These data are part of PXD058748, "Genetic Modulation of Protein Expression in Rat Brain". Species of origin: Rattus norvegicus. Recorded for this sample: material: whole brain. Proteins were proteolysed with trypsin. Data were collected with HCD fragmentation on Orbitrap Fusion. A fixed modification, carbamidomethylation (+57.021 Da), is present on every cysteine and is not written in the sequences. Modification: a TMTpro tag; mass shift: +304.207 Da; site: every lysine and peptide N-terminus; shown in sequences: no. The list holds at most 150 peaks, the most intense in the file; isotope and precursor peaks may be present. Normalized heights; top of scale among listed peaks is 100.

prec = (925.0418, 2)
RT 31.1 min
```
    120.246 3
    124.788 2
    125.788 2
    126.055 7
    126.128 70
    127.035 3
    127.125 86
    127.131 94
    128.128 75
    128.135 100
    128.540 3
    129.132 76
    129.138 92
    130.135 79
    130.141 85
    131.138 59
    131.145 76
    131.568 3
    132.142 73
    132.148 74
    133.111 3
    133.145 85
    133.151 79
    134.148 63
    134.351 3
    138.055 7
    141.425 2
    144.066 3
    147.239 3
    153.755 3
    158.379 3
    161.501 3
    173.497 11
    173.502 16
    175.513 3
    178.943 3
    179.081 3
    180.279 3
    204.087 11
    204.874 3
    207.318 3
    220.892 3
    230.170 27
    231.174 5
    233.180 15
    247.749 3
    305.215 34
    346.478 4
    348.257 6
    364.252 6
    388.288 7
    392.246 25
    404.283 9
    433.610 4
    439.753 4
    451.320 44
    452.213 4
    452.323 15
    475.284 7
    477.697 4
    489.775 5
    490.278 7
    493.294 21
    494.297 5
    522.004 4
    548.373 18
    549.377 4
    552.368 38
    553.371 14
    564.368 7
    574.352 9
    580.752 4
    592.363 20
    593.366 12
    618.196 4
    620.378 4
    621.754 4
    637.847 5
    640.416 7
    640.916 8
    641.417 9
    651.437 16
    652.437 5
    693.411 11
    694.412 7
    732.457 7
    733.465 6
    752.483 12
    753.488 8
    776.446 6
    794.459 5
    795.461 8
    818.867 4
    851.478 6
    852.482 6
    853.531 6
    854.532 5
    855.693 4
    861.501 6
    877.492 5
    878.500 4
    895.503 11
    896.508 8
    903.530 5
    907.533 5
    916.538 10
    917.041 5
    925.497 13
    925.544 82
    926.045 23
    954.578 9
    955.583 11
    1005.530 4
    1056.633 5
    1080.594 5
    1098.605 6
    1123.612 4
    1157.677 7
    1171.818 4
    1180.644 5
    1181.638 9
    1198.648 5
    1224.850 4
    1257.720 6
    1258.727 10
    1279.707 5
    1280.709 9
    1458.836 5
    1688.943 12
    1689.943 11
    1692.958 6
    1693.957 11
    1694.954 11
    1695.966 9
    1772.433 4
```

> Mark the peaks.
126.128 → tag reporter
127.125 → tag reporter
127.131 → tag reporter
128.128 → tag reporter
128.135 → tag reporter
129.132 → tag reporter
129.138 → tag reporter
130.135 → tag reporter
130.141 → tag reporter
131.138 → tag reporter
131.145 → tag reporter
132.142 → tag reporter
132.148 → tag reporter
133.145 → tag reporter
133.151 → tag reporter
134.148 → tag reporter
305.215 → whole tag
364.252 → a1
392.246 → b1
451.320 → y1
452.323 → y1 isotope
475.284 → b2-H2O
493.294 → b2
494.297 → b2 isotope
552.368 → y2
553.371 → y2 isotope
564.368 → a3
574.352 → b3-H2O
592.363 → b3
593.366 → b3 isotope
651.437 → y3
652.437 → y3 isotope
693.411 → b4
694.412 → b4 isotope
752.483 → y4
753.488 → y4 isotope
776.446 → b5-H2O
794.459 → b5
853.531 → y5
854.532 → y5 isotope
877.492 → b6-H2O
878.500 → b6-H2O isotope
895.503 → b6
896.508 → b6 isotope
954.578 → y6
955.583 → y6 isotope
1180.644 → b9-H2O
1198.648 → b9
1257.720 → y9
1279.707 → b10-H2O

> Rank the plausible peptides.
STVTTTTTTVTK
Probability: 99%
Alternatives: none in contention

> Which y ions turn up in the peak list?
y1, y2, y3, y4, y5, y6 and y9.

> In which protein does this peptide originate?
Bromodomain PHD finger transcription factor (Bptf, A0A8I5ZVH2), residues 1760 to 1771.

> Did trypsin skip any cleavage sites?
No, none.